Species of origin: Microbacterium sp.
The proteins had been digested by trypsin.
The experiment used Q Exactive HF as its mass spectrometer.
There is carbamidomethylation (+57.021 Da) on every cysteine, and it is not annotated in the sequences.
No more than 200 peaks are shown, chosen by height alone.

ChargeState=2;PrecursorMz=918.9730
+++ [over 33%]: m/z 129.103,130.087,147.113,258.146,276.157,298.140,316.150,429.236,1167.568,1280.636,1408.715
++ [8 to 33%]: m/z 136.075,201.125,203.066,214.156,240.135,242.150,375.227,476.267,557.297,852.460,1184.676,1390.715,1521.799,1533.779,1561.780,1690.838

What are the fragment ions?
y(1)-H2O 129.103; y(1)-NH3 130.087; imm Y 136.075; y(1) 147.113; internal SL 201.125; b(2) 203.066; internal LQ-CO 214.156; internal LQ 242.150; y(2)-H2O 258.146; y(2) 276.157; b(3)-H2O 298.140; b(3) 316.150; y(3) 375.227; b(4) 429.236; y(4) 476.267; b(5) 557.297; y(7) 852.460; y(10) 1167.568; y(11) 1280.636; y(12)-H2O 1390.715; y(12) 1408.715; y(13) 1521.799; b(14) 1561.780; b(15) 1690.838

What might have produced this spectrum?
DSLLQLAEDRGYTVEK
Match confidence: very strong
Other possibilities: -

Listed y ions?
y1, y2, y3, y4, y7, y10, y11, y12 and y13.

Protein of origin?
Branched-chain amino acid aminotransferase (NMQ05_10025, A0ACD4B1Y8, Microbacterium maritypicum), residues 274 to 289; it is shared, with other genes numbering 1.

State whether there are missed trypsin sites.
1 missed: after R10.